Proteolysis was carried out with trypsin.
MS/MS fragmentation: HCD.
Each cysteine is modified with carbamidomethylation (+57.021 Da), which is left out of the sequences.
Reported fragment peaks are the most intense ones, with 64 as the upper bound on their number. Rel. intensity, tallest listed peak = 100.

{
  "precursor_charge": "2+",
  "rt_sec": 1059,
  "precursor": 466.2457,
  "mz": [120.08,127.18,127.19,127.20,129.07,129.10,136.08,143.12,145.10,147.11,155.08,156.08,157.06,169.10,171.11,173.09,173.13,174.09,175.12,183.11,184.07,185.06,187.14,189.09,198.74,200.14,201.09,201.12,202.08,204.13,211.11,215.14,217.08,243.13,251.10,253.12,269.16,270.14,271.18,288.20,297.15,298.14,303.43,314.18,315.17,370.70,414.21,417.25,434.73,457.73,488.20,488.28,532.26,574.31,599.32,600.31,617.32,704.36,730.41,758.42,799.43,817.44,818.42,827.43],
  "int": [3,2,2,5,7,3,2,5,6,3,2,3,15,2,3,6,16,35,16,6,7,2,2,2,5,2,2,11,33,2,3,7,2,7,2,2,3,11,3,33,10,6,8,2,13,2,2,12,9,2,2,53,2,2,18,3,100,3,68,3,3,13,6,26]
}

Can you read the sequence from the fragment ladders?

The precursor has m/z 466.2457 and charge 2+, which gives a neutral mass of 930.477 Da.

From the C-terminus, the y series, with water plus one proton (19.018) as its origin:
y1 175.12: +156.10 = R
y2 288.20: +113.08 = L/I
y3 417.25: +129.05 = E
y4 488.28: +71.03 = A
y5 617.32: +129.04 = E
y6 730.41: +113.09 = L/I
y7 817.44: +87.03 = S
MH+ exceeds the last y ion by 114.04, corresponding to N

Reading the b ions from the N-terminus, with a proton (1.007) as the start:
b2 202.08: +201.07 = tentatively N + S, order unknown
b3 315.17: +113.09 = L/I

NSLEAELR matches; calculated mass 930.477 Da. Telling L from I takes more than these masses.

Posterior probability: 99%
Peak labels: 173.09 = internal-EA-28; 173.13 = internal-SL-28; 174.09 = a(2); 175.12 = y(1); 183.11 = internal-SL-18; 184.07 = b(2)-18; 185.06 = b(2)-17; 201.09 = internal-EA; 201.12 = internal-SL; 202.08 = b(2); 215.14 = internal-LE-28; 243.13 = internal-LE; 271.18 = y(2)-17; 288.20 = y(2); 297.15 = b(3)-18; 298.14 = b(3)-17; 315.17 = b(3); 417.25 = y(3); 457.73 = parent-17^2+; 488.28 = y(4); 599.32 = y(5)-18; 617.32 = y(5); 730.41 = y(6); 799.43 = y(7)-18; 817.44 = y(7)